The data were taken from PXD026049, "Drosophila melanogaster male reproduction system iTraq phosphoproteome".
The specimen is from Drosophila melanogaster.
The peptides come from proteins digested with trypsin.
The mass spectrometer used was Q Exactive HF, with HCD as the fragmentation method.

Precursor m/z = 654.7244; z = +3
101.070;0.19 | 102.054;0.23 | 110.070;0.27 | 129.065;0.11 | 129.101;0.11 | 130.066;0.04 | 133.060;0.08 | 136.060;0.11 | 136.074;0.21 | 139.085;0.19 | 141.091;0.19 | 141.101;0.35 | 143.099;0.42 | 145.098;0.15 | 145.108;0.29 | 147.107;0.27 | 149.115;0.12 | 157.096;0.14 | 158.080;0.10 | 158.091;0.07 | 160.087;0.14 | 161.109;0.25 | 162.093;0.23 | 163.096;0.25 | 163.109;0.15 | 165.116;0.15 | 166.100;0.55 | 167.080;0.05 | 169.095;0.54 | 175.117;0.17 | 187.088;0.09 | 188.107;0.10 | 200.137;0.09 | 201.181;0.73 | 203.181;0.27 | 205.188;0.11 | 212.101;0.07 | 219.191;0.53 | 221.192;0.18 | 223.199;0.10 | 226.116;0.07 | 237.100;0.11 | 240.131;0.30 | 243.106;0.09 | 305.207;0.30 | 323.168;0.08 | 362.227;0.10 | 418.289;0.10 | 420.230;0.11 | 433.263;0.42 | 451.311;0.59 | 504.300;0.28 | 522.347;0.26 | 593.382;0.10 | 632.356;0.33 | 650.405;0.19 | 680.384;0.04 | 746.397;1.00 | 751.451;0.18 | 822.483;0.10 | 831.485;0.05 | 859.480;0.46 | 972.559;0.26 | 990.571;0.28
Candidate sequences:
- [iTRAQ8plex]-GAAQNIIPAATGAAK[iTRAQ8plex] - 99%
Monoisotopic mass: 1961.1519 Da; Matched intensity: 38%; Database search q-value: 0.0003; Protein: Glyceraldehyde-3-phosphate dehydrogenase 1 (Gapdh1, P07486); Residues: 198-212; Taxon: Drosophila melanogaster; Neutral mass: 1961.151 Da; Residues the ladder does not order: P8-A9
Fragment assignments:
b5	746.40
y1	451.31
b6	859.48
b2	433.26
b4	632.36
PAA internal	240.13
intact tag	305.21
y8	990.57
b3	504.30
b7	972.56
y2	522.35
y4	650.41
Q immonium	101.07
y5	751.45
b1	362.23
y3	593.38
y6	822.48
a6	831.49